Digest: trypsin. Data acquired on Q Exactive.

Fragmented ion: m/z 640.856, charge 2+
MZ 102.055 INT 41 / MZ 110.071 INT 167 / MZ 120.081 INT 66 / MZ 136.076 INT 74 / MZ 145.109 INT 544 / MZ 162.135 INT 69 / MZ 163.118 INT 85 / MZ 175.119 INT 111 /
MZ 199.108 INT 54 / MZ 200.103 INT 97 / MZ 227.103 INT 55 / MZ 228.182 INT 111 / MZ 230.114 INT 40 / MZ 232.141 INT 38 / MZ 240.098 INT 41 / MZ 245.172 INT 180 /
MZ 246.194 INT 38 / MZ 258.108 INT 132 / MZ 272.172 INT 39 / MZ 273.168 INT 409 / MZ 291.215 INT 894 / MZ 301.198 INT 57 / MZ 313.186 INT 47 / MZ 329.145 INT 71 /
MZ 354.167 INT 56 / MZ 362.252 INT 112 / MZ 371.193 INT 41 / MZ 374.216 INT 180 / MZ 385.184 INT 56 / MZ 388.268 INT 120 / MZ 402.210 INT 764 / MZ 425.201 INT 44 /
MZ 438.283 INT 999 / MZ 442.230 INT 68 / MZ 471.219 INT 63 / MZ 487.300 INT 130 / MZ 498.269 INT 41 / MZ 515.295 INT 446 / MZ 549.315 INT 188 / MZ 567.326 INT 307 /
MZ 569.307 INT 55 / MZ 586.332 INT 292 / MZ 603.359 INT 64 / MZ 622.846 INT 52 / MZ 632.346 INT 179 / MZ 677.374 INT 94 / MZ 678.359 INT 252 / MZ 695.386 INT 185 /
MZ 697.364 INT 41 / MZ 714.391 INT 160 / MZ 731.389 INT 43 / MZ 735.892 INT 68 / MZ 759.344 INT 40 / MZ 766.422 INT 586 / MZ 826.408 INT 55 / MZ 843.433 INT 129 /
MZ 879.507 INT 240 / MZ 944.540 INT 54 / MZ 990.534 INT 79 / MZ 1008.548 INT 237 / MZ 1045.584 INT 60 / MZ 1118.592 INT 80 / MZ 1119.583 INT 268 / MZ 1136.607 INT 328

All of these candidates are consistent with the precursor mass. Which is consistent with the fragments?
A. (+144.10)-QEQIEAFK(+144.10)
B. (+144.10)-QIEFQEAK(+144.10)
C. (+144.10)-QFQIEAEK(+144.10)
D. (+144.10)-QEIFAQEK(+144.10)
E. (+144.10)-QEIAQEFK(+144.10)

Answer E: (+144.10)-QEIAQEFK(+144.10). b and y ions that find a matching peak: 7 for A, 6 for B, 3 for C, 7 for D and 13 for E.

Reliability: confident
Fragment assignments: 102.055 -> imm E; 120.081 -> imm F; 145.109 -> whole tag; 200.103 -> int AQ; 230.114 -> int QE-CO; 240.098 -> int QE-H2O; 245.172 -> a1; 258.108 -> int QE; 273.168 -> b1; 291.215 -> y1; 313.186 -> int IAQ; 329.145 -> int AQE; 374.216 -> a2; 385.184 -> b2-NH3; 402.210 -> b2; 438.283 -> y2; 442.230 -> int EIAQ; 487.300 -> a3; 498.269 -> b3-NH3; 515.295 -> b3; 549.315 -> y3-H2O; 567.326 -> y3; 569.307 -> b4-NH3; 586.332 -> b4; 632.346 -> precursor-NH3 2+; 677.374 -> y4-H2O; 678.359 -> y4-NH3; 695.386 -> y4; 697.364 -> b5-NH3; 714.391 -> b5; 766.422 -> y5; 826.408 -> b6-NH3; 843.433 -> b6; 879.507 -> y6; 990.534 -> y7-H2O; 1008.548 -> y7